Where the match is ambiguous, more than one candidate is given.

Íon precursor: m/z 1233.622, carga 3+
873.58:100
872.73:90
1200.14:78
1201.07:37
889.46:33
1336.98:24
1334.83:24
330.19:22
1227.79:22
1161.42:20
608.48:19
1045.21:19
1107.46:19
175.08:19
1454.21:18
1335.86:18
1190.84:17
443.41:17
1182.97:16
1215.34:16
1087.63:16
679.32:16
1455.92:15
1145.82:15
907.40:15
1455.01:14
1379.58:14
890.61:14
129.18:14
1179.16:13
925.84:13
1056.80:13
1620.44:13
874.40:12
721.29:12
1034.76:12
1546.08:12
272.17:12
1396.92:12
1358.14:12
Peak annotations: y(32)(3+) = 1200.14 | y(8) = 889.46 | b(3) = 330.19 | p-18(3+) = 1227.79 | y(5) = 608.48 | b(19)(2+) = 1045.21 | y(26)(2+) or b(26)(2+) = 1454.21 | b(21)(2+) = 1190.84 | b(4) or y(4)-18 = 443.41 | b(6) = 679.32 | b(8) = 907.40 | y(8) isotope = 890.61 | y(1)-18 = 129.18 | y(6) = 721.29 | b(28)(2+) = 1546.08 | y(25)(2+) or b(25)-18(2+) = 1396.92
Best match: TVEIVHIDIADRSQVEPADYKADEDPALFQSVK, 0.90
Mods: none | Elemental formula: C163H256N42O56 | Matched intensity: 38% | Bonds covered: 9 of 32 | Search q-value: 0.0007 | Residues the ladder does not order: V2-E3, I4-H6, I7-D8, I9-D19, Y20-K21, A22-D25, P26-A27, F29-K33

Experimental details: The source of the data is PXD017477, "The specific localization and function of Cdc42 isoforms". Organism: Homo sapiens. Recorded for this sample: strain: HEK; material: cell lysate; extract: GFP-Trap immunoprecipitation, on-bead trypsin/LysC digest; time: 2 days after transfection. Digest: trypsin. The instrument was Orbitrap Fusion, and the fragmentation method was HCD. Fragment m/z values are accurate only to about 0.5.